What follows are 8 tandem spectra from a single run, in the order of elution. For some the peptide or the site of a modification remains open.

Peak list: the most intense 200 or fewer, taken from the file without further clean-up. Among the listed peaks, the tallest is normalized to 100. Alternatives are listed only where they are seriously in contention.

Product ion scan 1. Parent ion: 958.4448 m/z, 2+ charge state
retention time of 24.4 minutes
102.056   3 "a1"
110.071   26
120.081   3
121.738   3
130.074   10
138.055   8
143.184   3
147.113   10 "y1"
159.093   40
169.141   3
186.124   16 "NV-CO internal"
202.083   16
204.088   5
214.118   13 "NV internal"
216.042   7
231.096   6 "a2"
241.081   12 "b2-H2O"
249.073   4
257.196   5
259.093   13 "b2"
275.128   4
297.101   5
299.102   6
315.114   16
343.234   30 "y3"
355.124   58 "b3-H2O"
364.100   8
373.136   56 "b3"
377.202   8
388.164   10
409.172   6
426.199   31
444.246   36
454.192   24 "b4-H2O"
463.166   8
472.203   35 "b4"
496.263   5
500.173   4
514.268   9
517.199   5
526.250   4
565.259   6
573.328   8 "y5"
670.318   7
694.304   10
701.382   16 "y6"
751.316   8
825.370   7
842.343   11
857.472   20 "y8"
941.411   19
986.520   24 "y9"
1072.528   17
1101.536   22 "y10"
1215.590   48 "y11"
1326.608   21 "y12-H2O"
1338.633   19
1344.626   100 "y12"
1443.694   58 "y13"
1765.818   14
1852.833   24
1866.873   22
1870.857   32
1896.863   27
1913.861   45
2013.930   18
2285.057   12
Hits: {"EENVVENDEGVQETPVK picked at isotope +1": "probable"}
Mods: none
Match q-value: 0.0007

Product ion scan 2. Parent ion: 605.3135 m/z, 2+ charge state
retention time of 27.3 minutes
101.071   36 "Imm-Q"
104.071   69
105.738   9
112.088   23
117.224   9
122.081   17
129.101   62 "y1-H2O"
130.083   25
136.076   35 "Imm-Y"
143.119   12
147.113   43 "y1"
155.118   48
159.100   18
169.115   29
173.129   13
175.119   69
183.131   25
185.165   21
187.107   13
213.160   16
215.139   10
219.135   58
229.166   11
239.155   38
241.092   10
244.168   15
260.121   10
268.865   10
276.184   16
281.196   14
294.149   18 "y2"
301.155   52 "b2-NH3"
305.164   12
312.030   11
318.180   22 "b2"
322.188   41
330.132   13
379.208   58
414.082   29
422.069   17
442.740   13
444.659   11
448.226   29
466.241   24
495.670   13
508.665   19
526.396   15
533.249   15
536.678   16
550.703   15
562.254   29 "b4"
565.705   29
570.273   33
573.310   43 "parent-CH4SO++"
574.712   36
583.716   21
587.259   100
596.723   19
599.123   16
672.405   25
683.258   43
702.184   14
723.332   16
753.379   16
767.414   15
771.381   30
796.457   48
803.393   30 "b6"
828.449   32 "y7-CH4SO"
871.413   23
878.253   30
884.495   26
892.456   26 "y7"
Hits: {"[Delta:H(2)C(2)]-YKEDIQLM[Oxidation]K": "outside chance"}

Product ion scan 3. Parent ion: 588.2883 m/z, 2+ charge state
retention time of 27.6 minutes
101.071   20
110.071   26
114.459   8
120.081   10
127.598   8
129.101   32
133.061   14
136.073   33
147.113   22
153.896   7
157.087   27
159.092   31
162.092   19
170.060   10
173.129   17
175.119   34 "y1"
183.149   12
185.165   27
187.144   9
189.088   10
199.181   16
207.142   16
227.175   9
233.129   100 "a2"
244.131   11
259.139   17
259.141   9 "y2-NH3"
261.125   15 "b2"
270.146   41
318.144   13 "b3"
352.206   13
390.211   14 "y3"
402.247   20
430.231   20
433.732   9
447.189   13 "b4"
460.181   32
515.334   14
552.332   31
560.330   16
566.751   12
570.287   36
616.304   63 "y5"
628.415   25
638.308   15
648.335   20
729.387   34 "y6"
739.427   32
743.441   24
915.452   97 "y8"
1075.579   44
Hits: {"[Delta:H(2)C(2)]-AYGELPENTR": "probable"}
Mods: an acetaldehyde adduct on the N-terminus
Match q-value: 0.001

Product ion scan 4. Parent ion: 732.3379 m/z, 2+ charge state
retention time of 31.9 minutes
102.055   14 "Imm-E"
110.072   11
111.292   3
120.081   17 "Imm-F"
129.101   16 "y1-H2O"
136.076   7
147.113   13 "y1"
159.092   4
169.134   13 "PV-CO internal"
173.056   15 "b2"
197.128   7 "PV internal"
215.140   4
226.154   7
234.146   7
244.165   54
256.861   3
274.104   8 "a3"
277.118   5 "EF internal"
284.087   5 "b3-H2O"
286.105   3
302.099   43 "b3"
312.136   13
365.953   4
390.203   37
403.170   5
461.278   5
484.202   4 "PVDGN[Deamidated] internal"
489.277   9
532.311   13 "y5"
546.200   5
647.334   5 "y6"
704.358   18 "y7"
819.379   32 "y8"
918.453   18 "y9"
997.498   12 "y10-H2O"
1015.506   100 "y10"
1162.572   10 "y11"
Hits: {"DGEFPVDGN[Deamidated]GTQVK": "secure"}
Mods: deamidation on N9
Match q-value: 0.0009

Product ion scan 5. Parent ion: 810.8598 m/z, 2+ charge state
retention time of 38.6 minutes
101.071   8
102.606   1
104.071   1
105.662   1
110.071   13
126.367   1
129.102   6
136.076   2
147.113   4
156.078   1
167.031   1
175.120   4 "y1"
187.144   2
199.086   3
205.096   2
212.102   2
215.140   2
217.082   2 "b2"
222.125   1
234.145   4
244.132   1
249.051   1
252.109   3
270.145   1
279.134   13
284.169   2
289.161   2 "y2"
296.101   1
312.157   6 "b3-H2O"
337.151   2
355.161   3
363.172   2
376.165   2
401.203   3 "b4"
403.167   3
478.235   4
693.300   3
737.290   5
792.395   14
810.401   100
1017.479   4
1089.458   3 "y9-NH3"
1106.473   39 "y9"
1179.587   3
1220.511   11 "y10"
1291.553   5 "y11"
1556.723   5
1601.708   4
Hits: {"DTIANPNLTNC[Methylthio]ENR": "probable"}
Mods: methylthio (MMTS) blocking on C11
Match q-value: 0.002

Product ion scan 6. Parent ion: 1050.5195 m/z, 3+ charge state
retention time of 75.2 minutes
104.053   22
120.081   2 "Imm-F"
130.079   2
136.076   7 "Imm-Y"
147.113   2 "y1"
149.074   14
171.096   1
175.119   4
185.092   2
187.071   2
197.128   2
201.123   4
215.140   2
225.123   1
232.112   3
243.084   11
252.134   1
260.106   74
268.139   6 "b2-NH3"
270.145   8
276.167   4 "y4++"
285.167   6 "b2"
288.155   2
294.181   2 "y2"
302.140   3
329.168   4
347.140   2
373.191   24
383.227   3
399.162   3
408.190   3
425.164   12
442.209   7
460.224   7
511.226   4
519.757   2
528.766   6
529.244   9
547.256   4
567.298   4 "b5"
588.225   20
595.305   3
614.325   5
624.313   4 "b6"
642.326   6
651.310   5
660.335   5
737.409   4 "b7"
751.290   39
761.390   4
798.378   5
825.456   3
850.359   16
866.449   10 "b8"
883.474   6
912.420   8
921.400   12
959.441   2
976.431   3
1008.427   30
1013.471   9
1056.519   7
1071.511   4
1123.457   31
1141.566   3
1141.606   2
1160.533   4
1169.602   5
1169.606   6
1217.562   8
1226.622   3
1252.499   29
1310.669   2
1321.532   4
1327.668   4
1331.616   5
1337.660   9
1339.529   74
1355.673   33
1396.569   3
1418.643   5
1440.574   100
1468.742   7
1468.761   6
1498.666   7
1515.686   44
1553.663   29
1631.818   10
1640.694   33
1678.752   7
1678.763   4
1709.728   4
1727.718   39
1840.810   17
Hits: {"QRPGQGLEWIGEINPNDGRSNYNEKFK picked at isotope +3": "favoured"}

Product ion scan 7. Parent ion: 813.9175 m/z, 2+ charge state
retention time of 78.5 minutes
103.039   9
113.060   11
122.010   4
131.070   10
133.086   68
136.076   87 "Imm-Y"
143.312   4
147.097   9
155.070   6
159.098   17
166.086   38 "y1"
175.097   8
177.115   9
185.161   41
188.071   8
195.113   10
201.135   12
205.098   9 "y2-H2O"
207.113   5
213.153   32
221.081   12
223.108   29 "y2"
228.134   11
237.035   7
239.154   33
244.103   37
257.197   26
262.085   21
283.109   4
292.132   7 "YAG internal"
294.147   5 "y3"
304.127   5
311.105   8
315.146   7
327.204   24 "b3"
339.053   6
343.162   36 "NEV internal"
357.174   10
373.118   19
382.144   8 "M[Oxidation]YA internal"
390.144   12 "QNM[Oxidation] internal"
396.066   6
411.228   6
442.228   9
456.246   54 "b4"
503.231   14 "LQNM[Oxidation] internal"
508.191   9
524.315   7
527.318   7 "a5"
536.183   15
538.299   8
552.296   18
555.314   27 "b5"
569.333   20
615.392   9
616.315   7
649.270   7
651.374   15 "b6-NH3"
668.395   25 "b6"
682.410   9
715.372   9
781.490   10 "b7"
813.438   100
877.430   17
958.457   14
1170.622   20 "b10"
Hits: {"VLNEVLLQNM[Oxidation]YAGF": "secure"}
Mods: oxidation on M10
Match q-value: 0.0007

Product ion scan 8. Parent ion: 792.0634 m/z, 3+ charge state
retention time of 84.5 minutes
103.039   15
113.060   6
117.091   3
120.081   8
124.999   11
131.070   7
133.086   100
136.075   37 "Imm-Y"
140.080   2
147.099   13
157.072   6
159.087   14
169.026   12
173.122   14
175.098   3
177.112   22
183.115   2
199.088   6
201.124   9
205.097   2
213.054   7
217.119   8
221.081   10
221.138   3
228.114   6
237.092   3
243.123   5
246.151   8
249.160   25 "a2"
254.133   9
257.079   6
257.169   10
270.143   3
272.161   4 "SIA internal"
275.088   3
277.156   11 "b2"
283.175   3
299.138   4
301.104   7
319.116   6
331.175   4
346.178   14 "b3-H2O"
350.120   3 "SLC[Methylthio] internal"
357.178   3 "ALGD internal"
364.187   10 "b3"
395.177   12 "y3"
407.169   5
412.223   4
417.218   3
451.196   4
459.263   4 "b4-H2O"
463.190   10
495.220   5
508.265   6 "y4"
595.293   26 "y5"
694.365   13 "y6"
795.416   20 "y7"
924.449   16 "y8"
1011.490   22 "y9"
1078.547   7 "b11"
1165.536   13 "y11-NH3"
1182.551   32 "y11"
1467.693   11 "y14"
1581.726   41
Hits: {"LYSIASSALGDLGNSETVSLC[Methylthio]VK picked at isotope +1": "secure"}
Mods: methylthio (MMTS) blocking on C21
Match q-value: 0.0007

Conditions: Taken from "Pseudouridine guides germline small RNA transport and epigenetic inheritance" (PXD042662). The analysed material came from Arabidopsis thaliana. The study asks whether pseudouridine marks inherited germline small RNAs in Arabidopsis and mouse. This proteomics part immunoprecipitates GFP-tagged NHP2, a cofactor of the pseudouridine synthase DKC1, from Arabidopsis plants and compares it with control immunoprecipitations from wild-type Col-0 plants to find interacting proteins such as Argonautes. Experimental condition: extract: anti-GFP immunoprecipitation. Proteins were proteolysed with trypsin. MS used: Orbitrap Exploris 480.